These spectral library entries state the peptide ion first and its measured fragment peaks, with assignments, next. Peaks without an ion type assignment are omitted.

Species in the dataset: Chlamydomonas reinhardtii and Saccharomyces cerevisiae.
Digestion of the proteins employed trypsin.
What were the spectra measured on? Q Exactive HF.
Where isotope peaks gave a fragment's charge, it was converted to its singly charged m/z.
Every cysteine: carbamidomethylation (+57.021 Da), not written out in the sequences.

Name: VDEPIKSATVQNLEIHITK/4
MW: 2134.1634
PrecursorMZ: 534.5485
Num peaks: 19
147.113 45 y1
187.108 68 a2
215.103 99 b2
248.161 39 y2
344.143 13 b3
361.244 25 y3
364.234 15 internal IHI
380.191 17 internal EIH
485.280 25 y13^3
493.276 14 internal LEIH
498.306 66 y4
598.354 36 internal PIKSAT
611.388 56 y5
740.430 100 y6
853.514 47 y7
923.490 20 b9-H2O
941.499 24 b9
967.562 70 y8
1077.594 26 y9-H2O
Chance of being right: 99%

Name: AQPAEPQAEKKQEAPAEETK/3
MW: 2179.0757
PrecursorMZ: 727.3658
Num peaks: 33
169.097 25 internal PA
172.109 2 a2
183.077 29 b2-NH3
200.103 38 b2
226.119 5 internal QP
248.162 11 y2
297.157 5 b3
298.139 34 internal PAE
359.191 5 y3-H2O
377.202 5 y3
426.201 5 internal QPAE
427.184 3 internal PAEE
506.244 2 y4
523.250 2 internal PAEPQ
577.284 3 y5
594.290 4 b6
674.334 33 y6
682.390 5 internal PQAEKK
745.371 15 y7
833.427 3 y15-H2O^2
833.916 4 y15-NH3^2
874.411 8 y8
942.471 4 y17^2
985.454 4 y9-NH3
1002.469 10 y9
1130.562 6 y10
1258.654 5 y11
1387.684 3 y12
1458.738 2 y13
1683.851 78 y15
1794.892 9 y16-H2O
1962.974 8 y18-H2O
1980.986 100 y18
Chance of being right: 99%

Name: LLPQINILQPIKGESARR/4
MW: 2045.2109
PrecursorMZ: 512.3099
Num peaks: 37
175.119 14 y1
183.149 4 internal LP-CO
198.125 4 internal PQ-CO
199.181 23 a2
200.140 5 internal IN-CO
211.145 2 internal LP
214.156 2 internal QI-CO
226.119 26 internal PQ
227.176 7 b2
228.135 8 internal IN
242.151 3 internal QI
338.181 20 y6^2
339.205 10 internal LPQ
341.217 4 internal INI
453.245 14 internal PQIN
498.287 3 y9-H2O^2
498.789 5 y9-NH3^2
562.320 4 y10-H2O^2
566.330 23 internal PQINI
662.389 2 b6-NH3
675.352 2 y6
679.413 7 b6
732.922 3 y13-NH3^2
789.459 3 y14-NH3^2
803.448 14 y7
916.536 4 y8
1013.585 100 y9
1124.622 27 y10-NH3
1141.646 17 y10
1254.728 27 y11
1367.817 9 y12
1481.853 35 y13
1594.939 48 y14
1705.976 8 y15-NH3
1722.993 11 y15
1803.021 13 y16-NH3
1820.048 23 y16
Chance of being right: 99%